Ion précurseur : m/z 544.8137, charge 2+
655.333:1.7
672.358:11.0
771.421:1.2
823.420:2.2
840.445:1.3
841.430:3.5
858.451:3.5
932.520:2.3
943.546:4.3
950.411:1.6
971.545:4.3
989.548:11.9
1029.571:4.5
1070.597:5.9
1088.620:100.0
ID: RPRFDVSLV
Confidence in the match: confident, 99%
Modifications: none
Elemental formula: C49H81N15O13
Error: -0.9 ppm
Share of listed intensity explained: 84%
Bonds covered: 5 of 8
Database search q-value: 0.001
Taxon: Homo sapiens
Residues whose order the peaks leave open: P2-D5
Fragment annotation: 932.520 is y8 | 672.358 is b5 | 771.421 is b6 | 858.451 is b7 | 971.545 is b8 | 655.333 is b5-17 | 840.445 is b7-18 | 841.430 is b7-17 | 943.546 is a8 | 1088.620 is prec

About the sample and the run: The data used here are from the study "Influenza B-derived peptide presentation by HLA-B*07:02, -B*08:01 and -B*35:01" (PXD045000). The sample under study is from Homo sapiens. The study identifies influenza B virus peptides presented by HLA-B*07:02, -B*08:01 and -B*35:01, using C1R B-lymphoblastoid cells transfected with each allele, infected with influenza B or left uninfected, and profiling HLA class I immunopeptidomes. This deposit holds the uninfected C1R.B*07:02 and C1R.B*35:01 samples, each split into 9 peptide fraction pools. The experiment did not involve protease digestion of the sample. Acquired on Q Exactive.